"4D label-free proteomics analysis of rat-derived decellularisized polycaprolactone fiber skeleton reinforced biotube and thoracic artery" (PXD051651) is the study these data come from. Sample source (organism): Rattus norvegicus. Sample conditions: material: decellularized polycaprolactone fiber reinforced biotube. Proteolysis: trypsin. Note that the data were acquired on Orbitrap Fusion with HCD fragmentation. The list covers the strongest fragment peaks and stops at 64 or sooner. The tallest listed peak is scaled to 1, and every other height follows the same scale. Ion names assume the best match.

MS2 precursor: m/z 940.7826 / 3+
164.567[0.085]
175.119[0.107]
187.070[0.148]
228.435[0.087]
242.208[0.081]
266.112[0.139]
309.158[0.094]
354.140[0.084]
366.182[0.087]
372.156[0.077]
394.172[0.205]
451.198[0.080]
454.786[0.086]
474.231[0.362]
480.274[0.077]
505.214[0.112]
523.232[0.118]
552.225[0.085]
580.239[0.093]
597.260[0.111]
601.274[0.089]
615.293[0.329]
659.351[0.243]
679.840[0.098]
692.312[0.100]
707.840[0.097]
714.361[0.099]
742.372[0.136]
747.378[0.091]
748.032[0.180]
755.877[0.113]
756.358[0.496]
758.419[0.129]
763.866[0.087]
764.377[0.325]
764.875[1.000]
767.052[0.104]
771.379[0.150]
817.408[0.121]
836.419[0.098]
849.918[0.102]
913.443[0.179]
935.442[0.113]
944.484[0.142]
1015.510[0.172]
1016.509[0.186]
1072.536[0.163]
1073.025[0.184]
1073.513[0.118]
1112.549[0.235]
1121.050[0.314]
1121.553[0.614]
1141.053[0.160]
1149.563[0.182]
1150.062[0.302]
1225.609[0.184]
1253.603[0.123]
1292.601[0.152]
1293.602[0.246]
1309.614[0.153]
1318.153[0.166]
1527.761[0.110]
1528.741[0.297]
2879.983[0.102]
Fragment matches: 175.119 y1 +R, 474.231 y4 +P(+15.99)GE, 659.351 y6 +GK, 758.419 y7 +V, 944.484 y9 +GE, 1015.510 y10 +A, 707.840 y15++, 1527.761 y16 +P(+15.99), 764.377 y16++, 913.443 y19++ +QGL, 1112.549 y23++, 1141.053 y24++ +G, 1253.603 y27++ +GPA, 187.070 b2 +GE, 372.156 b4 +QG, 597.260 b7 +PAG, 1293.602 b14, 354.140 b4-H2O, 451.198 b5-H2O, 580.239 b7-NH3, 1016.509 y10 isotope
Best match: GEQGPAGPPGFQGLP(+15.99)GPSGTAGEVGKP(+15.99)GER
Estimated confidence: 35%